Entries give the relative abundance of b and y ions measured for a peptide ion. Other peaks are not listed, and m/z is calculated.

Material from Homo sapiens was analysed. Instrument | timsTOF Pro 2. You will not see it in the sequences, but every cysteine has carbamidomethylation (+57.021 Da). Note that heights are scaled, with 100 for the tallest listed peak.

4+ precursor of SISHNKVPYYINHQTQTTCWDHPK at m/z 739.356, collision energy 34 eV
{288.155, 48} [b_3]
{381.224, 90} [y_3]
{383.714, 62} [b_7^2]
{421.684, 58} [y_6^2]
{425.214, 15} [b_4]
{432.240, 68} [b_8^2]
{472.208, 63} [y_7^2]
{496.251, 76} [y_4]
{513.772, 83} [b_9^2]
{522.732, 69} [y_8^2]
{539.257, 68} [b_5]
{586.761, 34} [y_9^2]
{595.304, 100} [b_10^2]
{667.352, 63} [b_6]
{682.331, 65} [y_5]
{701.314, 32} [y_11^2]
{766.421, 35} [b_7]
{777.397, 39} [b_13^2]
{842.361, 20} [y_6]
{883.407, 14} [y_14^2]
{891.950, 66} [b_15^2]
{943.409, 73} [y_7]
{955.979, 61} [b_16^2]
{964.939, 18} [y_15^2]
{1006.503, 69} [b_17^2]
{1026.537, 30} [b_9]
{1044.457, 14} [y_8]
{1046.471, 69} [y_16^2]
{1094.997, 32} [y_17^2]
{1144.531, 49} [y_18^2]
{1172.515, 70} [y_9]
{1189.600, 18} [b_10]
{1230.082, 14} [b_20^2]
{1273.563, 17} [y_10]
{1287.595, 28} [b_21^2]
{1302.684, 17} [b_11]

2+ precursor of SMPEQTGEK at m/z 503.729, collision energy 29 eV
{333.177, 42} [y_3]
{434.225, 100} [y_4]
{562.283, 68} [y_5]
{691.326, 9} [y_6]
{788.378, 76} [y_7]

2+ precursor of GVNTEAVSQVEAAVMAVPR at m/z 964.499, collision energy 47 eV
{442.277, 98} [y_4]
{501.230, 71} [b_5]
{573.318, 96} [y_5]
{672.386, 24} [y_6]
{743.423, 24} [y_7]
{943.503, 51} [y_9]
{985.495, 45} [b_10]
{1042.571, 100} [y_10]
{1170.630, 57} [y_11]
{1257.662, 22} [y_12]
{1356.730, 20} [y_13]
{1427.767, 47} [y_14]

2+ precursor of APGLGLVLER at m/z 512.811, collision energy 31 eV
{226.119, 99} [b_3]
{417.246, 30} [y_3]
{509.308, 28} [b_6]
{516.314, 36} [y_4]
{629.398, 12} [y_5]
{686.420, 100} [y_6]
{799.504, 29} [y_7]
{856.525, 84} [y_8]
{953.578, 57} [y_9]

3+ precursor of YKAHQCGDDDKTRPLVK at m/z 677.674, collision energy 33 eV
{394.679, 76} [b_6^2]
{421.285, 49} [y_7^2]
{456.318, 36} [y_4]
{478.798, 88} [y_8^2]
{500.262, 50} [b_4]
{536.311, 50} [y_9^2]
{595.730, 65} [b_10^2]
{612.419, 16} [y_5]
{622.336, 36} [y_11^2]
{628.320, 36} [b_5]
{710.302, 51} [b_12^2]
{713.467, 100} [y_6]
{766.380, 59} [y_13^2]
{788.351, 38} [b_6]
{870.428, 56} [y_15^2]
{942.955, 15} [b_16^2]
{1071.616, 14} [y_9]
{1075.426, 54} [b_9]

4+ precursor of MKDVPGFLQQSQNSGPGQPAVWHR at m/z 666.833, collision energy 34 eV
{260.143, 28} [b_2]
{312.178, 35} [y_2]
{375.170, 37} [b_3]
{383.211, 50} [y_6^2]
{474.238, 18} [b_4]
{498.257, 61} [y_3]
{524.278, 78} [y_9^2]
{552.789, 54} [y_10^2]
{571.291, 57} [b_5]
{596.305, 51} [y_11^2]
{597.326, 39} [y_4]
{628.312, 14} [b_6]
{653.326, 24} [y_12^2]
{668.363, 100} [y_5]
{737.361, 35} [b_13^2]
{760.871, 29} [y_14^2]
{765.415, 49} [y_6]
{775.381, 29} [b_7]
{809.388, 69} [b_15^2]
{824.901, 47} [y_15^2]
{888.465, 20} [b_8]
{893.474, 7} [y_7]
{950.495, 29} [y_8]
{1016.523, 20} [b_9]
{1047.517, 32} [y_19^2]
{1047.548, 14} [y_9]
{1104.570, 20} [y_10]
{1191.602, 33} [y_11]
{1305.645, 18} [y_12]
{1473.715, 7} [b_13]

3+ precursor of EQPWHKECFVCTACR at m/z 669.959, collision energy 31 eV
{258.108, 10} [b_2]
{334.136, 79} [y_5^2]
{335.150, 31} [y_2]
{355.161, 100} [b_3]
{406.187, 66} [y_3]
{507.234, 25} [y_4]
{621.772, 58} [b_9^2]
{665.789, 51} [y_10^2]
{667.265, 42} [y_5]
{671.306, 25} [b_10^2]
{678.299, 10} [b_5]
{734.318, 72} [y_11^2]
{766.333, 9} [y_6]
{827.358, 52} [y_12^2]
{875.884, 81} [y_13^2]
{913.402, 25} [y_7]
{1073.432, 46} [y_8]
{1202.475, 43} [y_9]
{1330.570, 44} [y_10]
{1467.629, 9} [y_11]

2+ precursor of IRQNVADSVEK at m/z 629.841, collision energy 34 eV
{611.362, 47} [b_5]
{648.320, 62} [y_6]
{797.426, 100} [b_7]
{884.458, 66} [b_8]
{983.527, 26} [b_9]
{1112.569, 45} [b_10]

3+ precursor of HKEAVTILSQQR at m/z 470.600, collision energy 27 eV
{431.236, 7} [y_3]
{466.241, 7} [b_4]
{518.268, 75} [y_4]
{565.309, 28} [b_5]
{631.352, 100} [y_5]
{666.357, 33} [b_6]
{744.436, 7} [y_6]
{779.441, 39} [b_7]
{845.484, 40} [y_7]

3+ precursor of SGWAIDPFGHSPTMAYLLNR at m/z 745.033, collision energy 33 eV
{289.162, 68} [y_2]
{331.140, 96} [b_3]
{402.177, 65} [b_4]
{402.246, 36} [y_3]
{515.261, 18} [b_5]
{515.330, 45} [y_4]
{539.789, 8} [y_9^2]
{583.305, 56} [y_10^2]
{630.288, 62} [b_6]
{651.835, 17} [y_11^2]
{677.315, 60} [b_13^2]
{678.393, 18} [y_5]
{680.346, 19} [y_12^2]
{749.430, 15} [y_6]
{802.406, 77} [y_14^2]
{859.920, 79} [y_15^2]
{916.427, 8} [b_17^2]
{916.462, 100} [y_16^2]
{951.980, 54} [y_17^2]
{981.519, 18} [y_8]
{1045.020, 45} [y_18^2]
{1068.490, 18} [b_10]
{1078.571, 15} [y_9]
{1155.522, 11} [b_11]
{1165.603, 42} [y_10]
{1302.662, 8} [y_11]
{1359.684, 8} [y_12]
{1484.663, 35} [b_14]
{1506.752, 8} [y_13]

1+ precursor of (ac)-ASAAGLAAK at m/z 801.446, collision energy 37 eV
{289.187, 36} [y_3]
{400.183, 100} [b_5]
{402.271, 14} [y_4]
{459.293, 37} [y_5]
{530.330, 14} [y_6]
{584.304, 12} [b_7]
{601.367, 12} [y_7]
{655.341, 40} [b_8]

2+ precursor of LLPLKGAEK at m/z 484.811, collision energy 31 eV
{324.228, 17} [b_3]
{347.193, 54} [y_3]
{404.214, 46} [y_4]
{532.309, 96} [y_5]
{645.393, 43} [y_6]
{742.446, 100} [y_7]

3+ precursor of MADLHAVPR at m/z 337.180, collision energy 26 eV
{272.172, 100} [y_2]
{290.172, 51} [y_5^2]
{318.112, 24} [b_3]
{442.277, 64} [y_4]
{579.336, 59} [y_5]

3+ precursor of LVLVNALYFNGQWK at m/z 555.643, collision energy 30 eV
{213.160, 56} [b_2]
{326.244, 26} [b_3]
{333.192, 44} [y_2]
{390.195, 40} [y_6^2]
{518.272, 44} [y_4]
{539.355, 12} [b_5]
{610.392, 64} [b_6]
{632.315, 100} [y_5]
{779.383, 10} [y_6]
{942.447, 22} [y_7]
{1055.531, 24} [y_8]
{1240.611, 22} [y_10]